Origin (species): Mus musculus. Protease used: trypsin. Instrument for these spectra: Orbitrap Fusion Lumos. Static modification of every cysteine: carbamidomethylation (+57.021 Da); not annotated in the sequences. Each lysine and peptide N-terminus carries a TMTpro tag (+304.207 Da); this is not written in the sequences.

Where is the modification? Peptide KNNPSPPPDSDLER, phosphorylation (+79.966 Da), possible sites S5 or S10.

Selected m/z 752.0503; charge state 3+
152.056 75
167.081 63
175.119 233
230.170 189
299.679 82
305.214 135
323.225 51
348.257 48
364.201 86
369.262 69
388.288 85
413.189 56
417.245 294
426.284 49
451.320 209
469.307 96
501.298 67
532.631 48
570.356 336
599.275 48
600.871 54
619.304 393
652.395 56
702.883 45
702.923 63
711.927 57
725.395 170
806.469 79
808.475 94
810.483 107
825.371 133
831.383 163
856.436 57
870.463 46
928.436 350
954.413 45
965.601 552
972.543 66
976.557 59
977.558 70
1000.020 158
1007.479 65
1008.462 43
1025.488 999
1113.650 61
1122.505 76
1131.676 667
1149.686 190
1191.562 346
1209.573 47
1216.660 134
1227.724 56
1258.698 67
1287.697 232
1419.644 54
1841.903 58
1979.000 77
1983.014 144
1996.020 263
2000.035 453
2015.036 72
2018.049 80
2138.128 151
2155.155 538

KNNPS(+79.97)PPPDSDLER, with S5 as the site. It is S5, and not S10, that fits y5 at 619.304, y8 at 928.436 and y9 at 1025.488.

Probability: 0.99
Peaks accounted for:
* 175.119 = y1
* 305.214 = whole tag
* 369.262 = b1++
* 417.245 = y3
* 426.284 = b2++
* 619.304 = y5
* 831.383 = y7
* 870.463 = b11-H3PO4++
* 928.436 = y8
* 965.601 = b3
* 1007.479 = y9-H2O
* 1008.462 = y9-NH3
* 1025.488 = y9
* 1131.676 = b5-H3PO4
* 1191.562 = y11-H3PO4
* 1419.644 = y13-H3PO4